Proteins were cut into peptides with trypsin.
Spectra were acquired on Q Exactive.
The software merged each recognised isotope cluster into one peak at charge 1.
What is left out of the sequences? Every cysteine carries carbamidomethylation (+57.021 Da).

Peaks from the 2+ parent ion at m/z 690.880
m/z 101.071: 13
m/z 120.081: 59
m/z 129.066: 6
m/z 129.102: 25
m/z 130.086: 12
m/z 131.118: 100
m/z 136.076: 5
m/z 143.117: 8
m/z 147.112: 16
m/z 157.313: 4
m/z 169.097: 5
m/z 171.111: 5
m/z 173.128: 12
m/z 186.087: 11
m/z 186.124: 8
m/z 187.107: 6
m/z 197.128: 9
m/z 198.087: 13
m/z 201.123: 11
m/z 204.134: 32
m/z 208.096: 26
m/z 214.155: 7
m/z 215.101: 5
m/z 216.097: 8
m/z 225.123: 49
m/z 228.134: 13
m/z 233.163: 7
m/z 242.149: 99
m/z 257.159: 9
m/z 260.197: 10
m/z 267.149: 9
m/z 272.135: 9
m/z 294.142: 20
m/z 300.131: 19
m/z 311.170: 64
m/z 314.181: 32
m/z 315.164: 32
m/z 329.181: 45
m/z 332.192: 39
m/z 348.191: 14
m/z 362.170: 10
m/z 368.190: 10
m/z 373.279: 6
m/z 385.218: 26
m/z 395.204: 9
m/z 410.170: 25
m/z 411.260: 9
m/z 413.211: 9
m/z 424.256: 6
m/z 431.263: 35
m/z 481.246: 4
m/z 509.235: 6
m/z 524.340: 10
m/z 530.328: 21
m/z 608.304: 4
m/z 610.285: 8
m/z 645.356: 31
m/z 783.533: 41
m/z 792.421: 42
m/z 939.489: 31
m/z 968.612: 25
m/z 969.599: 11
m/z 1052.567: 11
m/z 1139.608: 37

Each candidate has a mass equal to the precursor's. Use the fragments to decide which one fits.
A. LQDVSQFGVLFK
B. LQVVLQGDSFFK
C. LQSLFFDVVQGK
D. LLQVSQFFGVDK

C. Matched b and y ions: 3 for A, 3 for B, 12 for C and 1 for D.

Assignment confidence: 99%
What each peak is: imm. Q at 101.07, imm. F at 120.08, y1-H2O at 129.10, y1-NH3 at 130.09, y1 at 147.11, int(SL-CO) at 173.13, int(QG) at 186.09, y2-H2O at 186.12, y2-NH3 at 187.11, int(QS-H2O) at 198.09, int(SL) at 201.12, y2 at 204.13, a2 at 214.16, int(DV) at 215.10, int(QS) at 216.10, b2-NH3 at 225.12, int(VQ) at 228.13, b2 at 242.15, b3-H2O at 311.17, y3-H2O at 314.18, y3-NH3 at 315.16, b3 at 329.18, y3 at 332.19, int(SLF) at 348.19, int(FDV) at 362.17, int(FFD) at 410.17, b4-H2O at 424.26, y4 at 431.26, int(FFDV) at 509.24, y5 at 530.33, y6 at 645.36, y7 at 792.42, y8 at 939.49, y9 at 1052.57, y10 at 1139.61